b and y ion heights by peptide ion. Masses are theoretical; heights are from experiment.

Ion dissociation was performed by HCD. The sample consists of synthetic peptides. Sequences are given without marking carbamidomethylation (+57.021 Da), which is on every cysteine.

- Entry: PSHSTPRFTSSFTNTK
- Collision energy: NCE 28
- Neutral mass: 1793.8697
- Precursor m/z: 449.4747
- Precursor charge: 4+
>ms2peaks
147.11 19.1 (y(1))
185.09 11.4 (b(2))
248.16 20.8 (y(2))
255.62 11.8 (b(5)++)
305.66 14.9 (y(5)++)
322.15 8.0 (b(3))
349.18 11.3 (y(6)++)
362.20 29.0 (y(3))
392.70 8.4 (y(7)++)
443.22 16.3 (y(8)++)
463.25 100.0 (y(4))
506.25 26.1 (b(9)++)
549.77 35.0 (b(10)++)
550.26 22.4 (b(15)+++)
566.61 11.1 (y(15)+++)
593.29 77.2 (b(11)++)
610.32 43.5 (y(5))
643.33 37.2 (y(11)++)
666.82 9.8 (b(12)++)
697.35 11.5 (y(6))
END

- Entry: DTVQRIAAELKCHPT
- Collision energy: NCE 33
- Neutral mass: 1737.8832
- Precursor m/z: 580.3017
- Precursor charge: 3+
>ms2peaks
120.07 2.3 (y(1))
217.08 19.5 (b(2))
217.12 100.0 (y(2))
300.66 8.2 (b(5)++)
316.15 1.2 (b(3))
321.66 4.6 (y(5)++)
354.18 8.1 (y(3))
357.20 2.7 (b(6)++)
378.20 17.0 (y(6)++)
392.72 4.3 (b(7)++)
428.24 2.4 (b(8)++)
442.72 1.8 (y(7)++)
444.21 0.8 (b(4))
478.24 2.8 (y(8)++)
492.76 2.3 (b(9)++)
513.76 1.7 (y(9)++)
514.21 15.2 (y(4))
549.30 0.6 (b(10)++)
570.30 1.0 (y(10)++)
600.31 13.8 (b(5))
642.30 16.5 (y(5))
648.35 6.0 (y(11)++)
693.36 5.4 (b(12)++)
712.38 19.9 (y(12)++)
713.39 10.4 (b(6))
755.39 11.3 (y(6))
761.89 83.5 (b(13)++)
761.91 83.5 (y(13)++)
784.43 10.9 (b(7))
812.44 1.3 (y(14)++)
855.47 11.7 (b(8))
884.43 4.4 (y(7))
955.47 6.5 (y(8))
984.51 22.8 (b(9))
1026.50 2.3 (y(9))
1097.59 7.2 (b(10))
1225.69 2.5 (b(11))
1385.72 0.5 (b(12))
END

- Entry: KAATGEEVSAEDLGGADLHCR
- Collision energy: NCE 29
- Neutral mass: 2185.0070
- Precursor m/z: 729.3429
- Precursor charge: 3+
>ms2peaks
175.12 14.6 (y(1))
200.14 4.1 (b(2))
236.61 3.2 (y(3)++)
271.18 5.3 (b(3))
293.15 7.8 (y(4)++)
335.15 15.2 (y(2))
350.66 7.4 (y(5)++)
372.22 3.3 (b(4))
386.18 5.2 (y(6)++)
414.69 12.7 (y(7)++)
437.22 5.3 (b(9)++)
443.20 27.6 (y(8)++)
472.21 17.5 (y(3))
499.75 16.4 (y(9)++)
537.26 6.1 (b(11)++)
557.26 7.0 (y(10)++)
558.29 5.6 (b(6))
585.29 22.7 (y(4))
594.77 12.2 (b(12)++)
621.78 4.8 (y(11)++)
651.31 2.9 (b(13)++)
657.30 2.6 (y(12)++)
679.83 3.9 (b(14)++)
687.33 15.1 (b(7))
700.32 20.3 (y(5))
700.81 5.5 (y(13)++)
708.34 7.7 (b(15)++)
750.35 5.3 (y(14)++)
771.36 10.5 (y(6))
786.40 26.5 (b(8))
801.37 3.8 (b(17)++)
828.38 27.6 (y(7))
873.43 13.3 (b(9))
885.40 100.0 (y(8))
907.90 5.6 (y(17)++)
926.44 11.4 (b(19)++)
944.47 15.2 (b(10))
958.43 17.6 (y(18)++)
993.94 7.2 (y(19)++)
998.48 13.3 (y(9))
1029.46 5.5 (y(20)++)
1073.51 7.8 (b(11))
1113.51 12.2 (y(10))
1188.54 34.4 (b(12))
1242.55 4.8 (y(11))
1400.62 3.1 (y(13))
END

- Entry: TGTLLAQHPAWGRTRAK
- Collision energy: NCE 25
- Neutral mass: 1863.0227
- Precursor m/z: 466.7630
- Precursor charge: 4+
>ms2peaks
147.11 0.8 (y(1))
159.08 27.6 (b(2))
260.12 12.3 (b(3))
348.20 6.4 (y(9)+++)
373.21 2.3 (b(4))
393.89 4.8 (y(10)+++)
436.57 3.1 (y(11)+++)
437.75 3.9 (y(7)++)
460.25 36.3 (y(12)+++)
460.25 36.3 (b(9)++)
463.92 0.5 (b(13)+++)
473.27 2.2 (y(8)++)
475.30 0.3 (y(4))
486.29 1.6 (b(5))
497.95 100.0 (y(13)+++)
521.80 61.4 (y(9)++)
535.64 61.2 (y(14)+++)
557.33 0.6 (b(6))
569.33 46.1 (y(15)+++)
573.31 1.5 (b(16)+++)
588.33 44.3 (y(16)+++)
590.33 32.3 (y(10)++)
654.36 23.4 (y(11)++)
689.88 47.5 (y(12)++)
695.37 0.7 (b(13)++)
746.42 31.4 (y(13)++)
802.96 3.2 (y(14)++)
END

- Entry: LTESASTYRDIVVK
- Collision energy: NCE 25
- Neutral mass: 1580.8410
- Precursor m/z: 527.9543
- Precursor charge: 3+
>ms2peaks
147.11 14.3 (y(1))
173.13 3.2 (y(3)++)
215.14 18.8 (b(2))
246.18 4.5 (y(2))
458.33 1.9 (y(4))
505.25 1.3 (b(9)++)
540.81 4.8 (y(9)++)
576.32 8.4 (y(10)++)
619.84 31.5 (y(11)++)
684.36 100.0 (y(12)++)
734.89 61.8 (y(13)++)
END

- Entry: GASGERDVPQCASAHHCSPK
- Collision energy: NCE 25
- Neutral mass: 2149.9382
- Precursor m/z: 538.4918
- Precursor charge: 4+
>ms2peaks
129.07 12.9 (b(2))
216.10 2.3 (b(3))
386.68 5.5 (b(8)++)
435.21 3.7 (b(9)++)
460.54 52.7 (y(12)+++)
497.73 7.3 (y(9)++)
499.24 2.9 (b(10)++)
577.75 16.8 (y(10)++)
579.25 2.6 (b(11)++)
626.95 4.3 (y(16)+++)
641.77 6.0 (y(11)++)
645.96 22.5 (y(17)+++)
668.95 8.1 (b(19)+++)
673.29 6.2 (b(7))
674.97 100.0 (y(18)+++)
690.30 40.2 (y(12)++)
772.36 17.3 (b(8))
END

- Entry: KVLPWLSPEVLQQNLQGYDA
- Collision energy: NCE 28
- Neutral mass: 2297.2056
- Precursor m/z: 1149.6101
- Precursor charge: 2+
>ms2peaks
205.08 17.9 (y(2))
341.25 76.4 (b(3))
553.23 47.8 (y(5))
666.31 18.0 (y(6))
737.47 100.0 (b(6))
759.94 23.5 (b(13)++)
816.96 47.7 (b(14)++)
824.50 77.9 (b(7))
873.50 65.6 (b(15)++)
937.53 31.7 (b(16)++)
966.04 43.0 (b(17)++)
1047.57 29.5 (b(18)++)
1050.60 22.8 (b(9))
1105.09 18.4 (b(19)++)
1262.75 26.3 (b(11))
END

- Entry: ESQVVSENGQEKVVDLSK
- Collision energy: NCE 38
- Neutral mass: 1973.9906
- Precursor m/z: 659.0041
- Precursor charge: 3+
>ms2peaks
147.11 47.1 (y(1))
217.08 31.6 (b(2))
234.14 100.0 (y(2))
345.14 30.3 (b(3))
347.23 55.1 (y(3))
444.21 7.5 (b(4))
462.26 49.1 (y(4))
551.81 14.3 (y(10)++)
561.32 35.8 (y(5))
608.83 21.5 (y(11)++)
660.39 30.8 (y(6))
673.35 10.2 (y(12)++)
707.84 2.8 (b(13)++)
716.87 56.1 (y(13)++)
766.40 23.4 (y(14)++)
788.49 22.2 (y(7))
815.94 5.5 (y(15)++)
871.43 3.3 (b(16)++)
873.39 6.4 (b(8))
917.53 20.2 (y(8))
1045.59 5.2 (y(9))
1102.61 13.4 (y(10))
1216.65 11.5 (y(11))
1345.70 6.0 (y(12))
1432.73 6.6 (y(13))
END

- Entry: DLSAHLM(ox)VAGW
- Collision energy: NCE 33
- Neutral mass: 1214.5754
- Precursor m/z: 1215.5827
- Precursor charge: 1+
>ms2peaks
205.10 0.7 (y(1))
229.12 2.7 (b(2))
262.12 1.6 (y(2))
316.15 2.0 (b(3))
333.16 1.8 (y(3))
387.19 2.1 (b(4))
432.22 1.5 (y(4))
524.25 100.0 (b(5))
579.26 1.7 (y(5))
637.33 96.5 (b(6))
784.37 63.5 (b(7))
829.40 10.1 (y(7))
883.43 26.8 (b(8))
900.44 2.3 (y(8))
954.47 17.3 (b(9))
987.47 1.8 (y(9))
1011.49 6.7 (b(10))
1100.56 1.3 (y(10))
END

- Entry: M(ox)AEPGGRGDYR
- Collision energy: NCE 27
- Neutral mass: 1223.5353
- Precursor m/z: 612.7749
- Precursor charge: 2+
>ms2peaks
175.12 2.5 (y(1))
219.08 1.9 (b(2))
338.18 100.0 (y(2))
348.12 2.8 (b(3))
439.22 16.2 (y(8)++)
503.74 1.5 (y(9)++)
887.37 74.9 (b(9))
1050.43 2.1 (b(10))
END

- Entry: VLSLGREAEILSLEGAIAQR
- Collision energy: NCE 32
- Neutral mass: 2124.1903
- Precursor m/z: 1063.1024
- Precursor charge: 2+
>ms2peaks
175.12 84.1 (y(1))
213.16 12.4 (b(2))
303.18 10.0 (y(2))
374.21 30.6 (y(3))
615.36 100.0 (y(6))
626.40 9.5 (b(6))
744.40 15.3 (y(7))
755.44 15.8 (b(7))
857.48 13.5 (y(8))
944.52 30.2 (y(9))
955.52 47.4 (b(9))
1057.60 43.5 (y(10))
1068.60 12.1 (b(10))
1170.68 41.9 (y(11))
1181.69 33.1 (b(11))
1510.85 16.6 (b(14))
END

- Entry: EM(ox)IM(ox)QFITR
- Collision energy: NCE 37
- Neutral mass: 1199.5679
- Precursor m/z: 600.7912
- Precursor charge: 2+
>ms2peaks
175.12 50.1 (y(1))
276.17 65.3 (y(2))
277.09 33.7 (b(2))
389.25 46.9 (y(3))
390.17 6.5 (b(3))
406.21 3.4 (y(6)++)
462.75 2.5 (y(7)++)
536.32 67.1 (y(4))
664.38 100.0 (y(5))
811.41 37.8 (y(6))
924.50 19.3 (y(7))
END

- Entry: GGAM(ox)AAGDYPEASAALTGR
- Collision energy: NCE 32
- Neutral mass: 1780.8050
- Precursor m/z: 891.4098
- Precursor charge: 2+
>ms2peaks
175.12 8.6 (y(1))
186.09 15.2 (b(3))
232.14 8.1 (y(2))
333.12 22.1 (b(4))
333.19 8.6 (y(3))
404.16 13.9 (b(5))
475.20 15.5 (b(6))
675.38 8.3 (y(7))
746.42 10.4 (y(8))
810.31 6.9 (b(9))
875.46 6.4 (y(9))
972.51 100.0 (y(10))
1107.44 4.9 (b(12))
1135.57 53.8 (y(11))
1250.60 15.6 (y(12))
1307.62 73.2 (y(13))
1378.66 33.4 (y(14))
1449.70 23.1 (y(15))
END

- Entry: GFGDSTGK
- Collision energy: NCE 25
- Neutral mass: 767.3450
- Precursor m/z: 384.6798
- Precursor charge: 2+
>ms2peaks
147.11 2.2 (y(1))
204.13 4.2 (y(2))
205.10 13.7 (b(2))
262.12 1.2 (b(3))
305.18 2.3 (y(3))
356.17 8.4 (y(7)++)
392.21 10.3 (y(4))
507.24 5.5 (y(5))
564.26 100.0 (y(6))
END